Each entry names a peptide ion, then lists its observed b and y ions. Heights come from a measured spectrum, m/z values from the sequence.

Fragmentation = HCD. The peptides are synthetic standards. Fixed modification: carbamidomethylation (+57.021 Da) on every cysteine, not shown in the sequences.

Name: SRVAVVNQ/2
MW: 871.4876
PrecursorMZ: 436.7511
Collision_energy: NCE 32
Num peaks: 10
147.076 350 y1
244.140 60 b2
261.119 170 y2
343.209 40 b3
360.188 20 y3
363.716 10 b7(2+)
414.246 290 b4
513.314 999 b5
612.383 480 b6
726.426 350 b7

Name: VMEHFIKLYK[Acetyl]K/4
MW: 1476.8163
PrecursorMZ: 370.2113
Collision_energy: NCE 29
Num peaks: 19
147.113 190 y1
231.116 20 b2
240.644 20 y3(2+)
297.186 110 y4(2+)
317.218 779 y2
361.234 200 y5(2+)
373.562 270 y8(3+)
416.576 30 y9(3+)
417.776 80 y6(2+)
460.257 300 y10(3+)
480.282 999 y3
491.310 240 y7(2+)
497.218 40 b4
559.840 679 y8(2+)
593.366 839 y4
624.361 310 y9(2+)
721.461 420 y5
834.545 220 y6
981.613 260 y7

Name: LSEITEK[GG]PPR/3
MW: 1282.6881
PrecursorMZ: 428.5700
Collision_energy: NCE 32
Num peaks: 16
175.119 170 y1
185.116 130 y3(2+)
201.123 90 b2
272.172 180 y2
306.185 60 y4(2+)
330.166 130 b3
369.224 999 y3
370.706 10 y5(2+)
421.230 70 y6(2+)
443.250 70 b4
477.772 20 y7(2+)
544.298 10 b5
611.362 300 y4
740.405 240 y5
841.453 509 y6
954.537 110 y7

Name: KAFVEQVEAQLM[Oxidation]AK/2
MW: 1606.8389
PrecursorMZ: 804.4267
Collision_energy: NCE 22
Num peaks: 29
147.113 100 y1
200.139 300 b2
218.150 300 y2
347.208 200 b3
365.185 400 y3
446.276 699 b4
478.269 300 y4
575.319 500 b5
606.328 300 y5
677.365 599 y6
695.855 200 b12(2+)
703.377 400 b6
704.861 300 y12(2+)
731.374 200 b13(2+)
740.379 300 y13(2+)
802.446 699 b7
806.408 999 y7
905.476 599 y8
931.488 400 b8
1002.525 200 b9
1033.535 599 y9
1130.584 200 b10
1162.577 799 y10
1243.668 300 b11
1261.646 300 y11
1390.703 200 b12
1408.714 300 y12
1461.741 100 b13
1479.751 300 y13

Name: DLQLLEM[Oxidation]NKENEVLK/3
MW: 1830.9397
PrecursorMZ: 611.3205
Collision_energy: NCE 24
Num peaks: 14
147.113 20 y1
229.118 290 b2
260.197 20 y2
357.177 240 b3
470.261 90 b4
487.269 10 y8(2+)
560.787 70 y9(2+)
583.345 30 b5
602.351 10 y5
625.308 290 y10(2+)
681.850 619 y11(2+)
731.393 20 y6
738.392 999 y12(2+)
802.422 719 y13(2+)

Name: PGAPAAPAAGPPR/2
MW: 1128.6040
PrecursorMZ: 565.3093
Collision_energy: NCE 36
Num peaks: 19
155.081 470 b2
175.119 50 y1
226.119 370 b3
323.171 70 b4
333.190 110 y7(2+)
368.709 40 y8(2+)
369.224 50 y3
394.208 80 b5
426.246 70 y4
452.754 110 y10(2+)
465.246 70 b6
497.283 80 y5
568.320 70 y6
665.373 999 y7
736.410 260 y8
807.447 250 y9
904.500 689 y10
975.537 50 y11
1032.558 180 y12

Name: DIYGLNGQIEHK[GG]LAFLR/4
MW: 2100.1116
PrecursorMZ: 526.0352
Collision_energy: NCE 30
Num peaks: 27
175.119 120 y1
218.139 20 y3(2+)
229.118 490 b2
288.203 60 y2
392.182 40 b3
431.269 90 y6(2+)
435.271 180 y3
449.203 90 b4
499.798 200 y7(2+)
506.309 290 y4
513.951 40 y12(3+)
551.646 80 y13(3+)
562.287 30 b5
564.320 200 y8(2+)
570.653 60 y14(3+)
619.393 100 y5
620.862 519 y9(2+)
625.008 330 y15(3+)
684.891 120 y10(2+)
713.402 919 y11(2+)
770.423 999 y12(2+)
826.965 250 y13(2+)
855.476 579 y14(2+)
861.531 160 y6
998.589 100 y7
1127.632 70 y8
1240.716 30 y9

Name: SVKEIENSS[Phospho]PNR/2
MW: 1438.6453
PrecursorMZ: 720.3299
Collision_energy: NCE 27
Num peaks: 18
175.119 90 y1
187.108 80 b2
315.203 110 b3
386.215 639 y3
444.245 440 b4
553.213 100 y4
557.329 310 b5
627.280 999 y10(2+)
640.245 110 y5
676.814 60 y11(2+)
686.372 170 b6
754.288 380 y6
800.415 60 b7
883.331 460 y7
887.447 60 b8
996.415 420 y8
1125.457 420 y9
1253.552 130 y10

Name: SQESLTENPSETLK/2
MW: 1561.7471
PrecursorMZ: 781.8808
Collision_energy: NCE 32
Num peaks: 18
147.113 110 y1
216.098 999 b2
260.197 50 y2
345.140 390 b3
361.245 170 y3
432.173 120 b4
490.287 90 y4
545.257 50 b5
577.319 60 y5
646.304 30 b6
674.372 809 y6
775.347 10 b7
788.415 470 y7
917.457 360 y8
1018.505 959 y9
1131.589 300 y10
1218.621 440 y11
1347.664 340 y12

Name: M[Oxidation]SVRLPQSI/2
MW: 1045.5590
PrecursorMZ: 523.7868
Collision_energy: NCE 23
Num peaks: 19
132.102 170 y1
219.134 959 y2
235.075 170 b2
302.168 60 b5(2+)
334.143 120 b3
347.193 30 y3
350.694 90 b6(2+)
414.723 799 b7(2+)
444.245 619 y4
458.239 949 b8(2+)
490.244 250 b4
557.329 160 y5
603.328 749 b5
700.381 30 b6
713.430 210 y6
812.499 160 y7
828.440 999 b7
899.531 90 y8
915.472 240 b8

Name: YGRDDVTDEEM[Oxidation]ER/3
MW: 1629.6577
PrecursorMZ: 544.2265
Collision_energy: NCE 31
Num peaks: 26
175.119 160 y1
221.092 10 b2
226.102 20 y3(2+)
290.623 20 y4(2+)
304.127 300 b5(2+)
304.162 140 y2
353.661 50 b6(2+)
355.145 30 y5(2+)
377.193 30 b3
404.185 210 b7(2+)
412.658 60 y6(2+)
451.197 310 y3
461.699 150 b8(2+)
463.182 80 y7(2+)
492.220 50 b4
580.240 529 y4
607.247 999 b5
705.794 20 y11(2+)
706.315 879 b6
709.282 559 y5
734.304 120 y12(2+)
807.363 180 b7
824.309 679 y6
922.390 250 b8
925.357 220 y7
1051.433 60 b9

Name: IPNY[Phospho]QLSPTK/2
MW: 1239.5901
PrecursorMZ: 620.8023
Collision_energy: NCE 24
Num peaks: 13
147.113 10 y1
211.144 20 b2
345.213 60 y3
432.245 30 y4
515.734 30 y8(2+)
564.260 999 y9(2+)
673.388 10 y6
696.275 10 b5
809.359 20 b6
896.391 20 b7
916.418 20 y7
1030.460 70 y8
1127.513 40 y9